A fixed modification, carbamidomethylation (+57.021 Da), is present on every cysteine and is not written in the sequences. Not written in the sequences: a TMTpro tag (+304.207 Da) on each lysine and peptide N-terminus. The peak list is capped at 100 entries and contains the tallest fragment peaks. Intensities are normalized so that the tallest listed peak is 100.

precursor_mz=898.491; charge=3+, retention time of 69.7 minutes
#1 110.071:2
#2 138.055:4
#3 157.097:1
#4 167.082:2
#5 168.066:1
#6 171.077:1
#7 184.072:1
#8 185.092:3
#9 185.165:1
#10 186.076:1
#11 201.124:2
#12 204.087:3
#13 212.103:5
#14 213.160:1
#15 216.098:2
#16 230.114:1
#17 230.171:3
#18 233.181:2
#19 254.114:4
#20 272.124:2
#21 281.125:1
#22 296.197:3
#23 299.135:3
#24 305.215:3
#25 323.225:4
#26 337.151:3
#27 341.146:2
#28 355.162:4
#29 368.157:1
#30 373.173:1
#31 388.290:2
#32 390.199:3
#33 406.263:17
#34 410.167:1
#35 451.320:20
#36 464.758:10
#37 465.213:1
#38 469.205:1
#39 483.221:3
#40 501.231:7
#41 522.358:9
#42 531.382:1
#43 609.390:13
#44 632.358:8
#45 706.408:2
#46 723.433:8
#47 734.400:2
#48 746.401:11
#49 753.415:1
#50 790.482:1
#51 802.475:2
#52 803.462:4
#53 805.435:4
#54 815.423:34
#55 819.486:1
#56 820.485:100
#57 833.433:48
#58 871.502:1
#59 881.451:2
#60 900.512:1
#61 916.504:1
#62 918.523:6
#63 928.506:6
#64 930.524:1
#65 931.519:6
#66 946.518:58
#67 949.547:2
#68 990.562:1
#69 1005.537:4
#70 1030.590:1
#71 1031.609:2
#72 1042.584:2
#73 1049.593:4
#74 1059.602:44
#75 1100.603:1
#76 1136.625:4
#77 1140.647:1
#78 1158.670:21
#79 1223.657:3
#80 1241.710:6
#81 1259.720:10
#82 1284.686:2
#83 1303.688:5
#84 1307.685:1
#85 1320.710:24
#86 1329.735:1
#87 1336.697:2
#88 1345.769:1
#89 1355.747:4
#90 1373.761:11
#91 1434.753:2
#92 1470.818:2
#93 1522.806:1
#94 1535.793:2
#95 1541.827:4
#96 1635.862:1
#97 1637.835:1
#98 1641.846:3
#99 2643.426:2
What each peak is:
- 451.320: y1
- 522.358: y2
- 609.390: y3
- 723.433: y4
- 820.485: y5
- 1049.593: y7
- 1136.625: y8
- 1223.657: y9
- 1320.710: y10
- 1434.753: y11
- 1535.793: y12
- 406.263: b1
- 632.358: b3
- 746.401: b4
- 833.433: b5
- 946.518: b6
- 1059.602: b7
- 1158.670: b8
- 1259.720: b9
- 1373.761: b10
- 1470.818: b11
- 296.197: y3-H2O^2
- 706.408: y4-NH3
- 802.475: y5-H2O
- 803.462: y5-NH3
- 931.519: y6-NH3
- 1303.688: y10-NH3
- 815.423: b5-H2O
- 928.506: b6-H2O
- 1042.584: b7-NH3
- 1241.710: b9-H2O
- 1355.747: b10-H2O
- 805.435: a5
- 918.523: a6
- 1031.609: a7
- 1345.769: a10
- 157.097: int PS-CO
- 167.082: int PS-H2O
- 185.092: int PS
- 185.165: int IV-CO
- 201.124: int SL
- 212.103: int NP
- 213.160: int IV
- 216.098: int TN
- 230.114: int TQ
- 254.114: int PSS-H2O
- 272.124: int PSS
- 281.125: int NPS-H2O
- 299.135: int NPS
- 341.146: int PEN
- 373.173: int PSST
- 501.231: int PSSTQ
- 305.215: whole tag
ID: TPENSLIVTNPSSTQPNSAK
How sure: 99%
Next best: -
Modified residues: only the fixed ones; Molecular formula: C103[13C]14H195N27[15N]4O40; Monoisotopic mass: 2692.4529 Da; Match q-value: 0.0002; Protein match: Voltage-dependent P/Q-type calcium channel subunit alpha-1A (Cacna1a, P54282); Protein positions: 1092-1111; Taxon: Rattus norvegicus; Precursor neutral mass: 2692.451 Da; Order not shown by the fragments: P2-E3, T14-Q15

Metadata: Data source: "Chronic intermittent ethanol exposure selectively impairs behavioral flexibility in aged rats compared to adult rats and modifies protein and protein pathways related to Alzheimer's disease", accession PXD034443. Sample from Rattus norvegicus. Experimental condition: material: hippocampus; time: young adult (8 weeks old at start); tmt mix: ethanol gavage and water gavage rats; fraction: 3. enzyme=trypsin. Spectrometer: Q Exactive HF.